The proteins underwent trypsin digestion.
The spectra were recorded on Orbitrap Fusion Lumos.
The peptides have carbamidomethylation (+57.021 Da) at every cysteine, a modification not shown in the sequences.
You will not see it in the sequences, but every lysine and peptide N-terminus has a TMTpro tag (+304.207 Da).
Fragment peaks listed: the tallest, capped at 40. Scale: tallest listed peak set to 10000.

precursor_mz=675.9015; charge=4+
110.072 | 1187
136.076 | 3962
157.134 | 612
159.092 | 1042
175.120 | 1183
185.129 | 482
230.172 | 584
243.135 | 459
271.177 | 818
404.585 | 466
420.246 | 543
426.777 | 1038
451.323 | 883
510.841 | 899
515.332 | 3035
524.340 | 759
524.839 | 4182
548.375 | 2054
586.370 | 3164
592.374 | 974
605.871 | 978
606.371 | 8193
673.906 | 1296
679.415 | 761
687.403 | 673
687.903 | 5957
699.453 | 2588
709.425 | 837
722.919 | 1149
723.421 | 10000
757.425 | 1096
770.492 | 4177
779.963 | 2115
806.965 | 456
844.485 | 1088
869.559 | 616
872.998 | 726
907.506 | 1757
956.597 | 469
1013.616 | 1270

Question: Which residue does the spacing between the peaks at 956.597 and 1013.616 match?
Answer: Observed 57.019, residue mass 57.021, matched to glycine (G).

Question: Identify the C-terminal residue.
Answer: Arginine (R).

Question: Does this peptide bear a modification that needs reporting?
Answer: None to report.

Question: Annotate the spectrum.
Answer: 175.120 y1, 515.332 y5, 586.370 y6, 699.453 y7, 770.492 y8, 869.559 y9, 956.597 y10, 1013.616 y11, 420.246 b1, 426.777 b2++, 524.839 b4++, 606.371 b5++, 687.903 b6++, 723.421 b7++, 779.963 b8++, 844.485 b9++, 872.998 b10++, 271.177 y2-NH3, 907.506 b11-H2O++, 157.134 internal AL-CO, 185.129 internal AL, 243.135 internal LE, 136.076 immonium Y

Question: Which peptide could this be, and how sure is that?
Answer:
1. DKPVYYALEGSVAIAGAVIR (confidence 90%)

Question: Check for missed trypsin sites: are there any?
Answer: Count: 0.

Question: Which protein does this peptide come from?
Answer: Glycerol kinase (Gk, Q64516), residues 317 to 336.

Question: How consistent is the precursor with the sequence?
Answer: By calculation the m/z is 675.8950, which means an error of +9.7 ppm.